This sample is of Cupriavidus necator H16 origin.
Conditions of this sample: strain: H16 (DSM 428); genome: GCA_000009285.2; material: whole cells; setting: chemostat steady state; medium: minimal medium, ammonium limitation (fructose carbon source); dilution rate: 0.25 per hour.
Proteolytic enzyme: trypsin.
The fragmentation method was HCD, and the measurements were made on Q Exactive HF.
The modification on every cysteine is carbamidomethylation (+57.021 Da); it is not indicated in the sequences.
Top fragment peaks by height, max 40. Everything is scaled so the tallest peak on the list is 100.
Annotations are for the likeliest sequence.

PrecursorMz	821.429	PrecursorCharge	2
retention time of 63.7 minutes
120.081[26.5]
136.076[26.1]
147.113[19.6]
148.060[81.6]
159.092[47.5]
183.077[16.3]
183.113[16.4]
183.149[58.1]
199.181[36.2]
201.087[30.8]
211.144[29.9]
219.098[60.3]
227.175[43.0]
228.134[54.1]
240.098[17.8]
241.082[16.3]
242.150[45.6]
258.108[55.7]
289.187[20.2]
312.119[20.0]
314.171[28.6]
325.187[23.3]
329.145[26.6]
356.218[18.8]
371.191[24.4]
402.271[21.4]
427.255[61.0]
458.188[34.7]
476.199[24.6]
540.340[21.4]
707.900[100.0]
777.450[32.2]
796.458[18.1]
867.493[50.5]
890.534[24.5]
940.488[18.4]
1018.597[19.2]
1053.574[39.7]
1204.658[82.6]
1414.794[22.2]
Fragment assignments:
148.060  y1
219.098  y2
476.199  y4
227.175  b2
356.218  b3
427.255  b4
540.340  b5
796.458  b7
867.493  b8
1053.574  b9
201.087  y2-H2O
458.188  y4-H2O
199.181  a2
240.098  internal-QE-H2O
242.150  internal-IQ
258.108  internal-QE
314.171  internal-LEA
329.145  internal-QEA
371.191  internal-IQE
159.092  immonium W
Peptide candidates:
- ILEAIQQAWIQEAE (99%)
PTMs: none; Formula: C74H116N18O24; Bond coverage: 10 of 13; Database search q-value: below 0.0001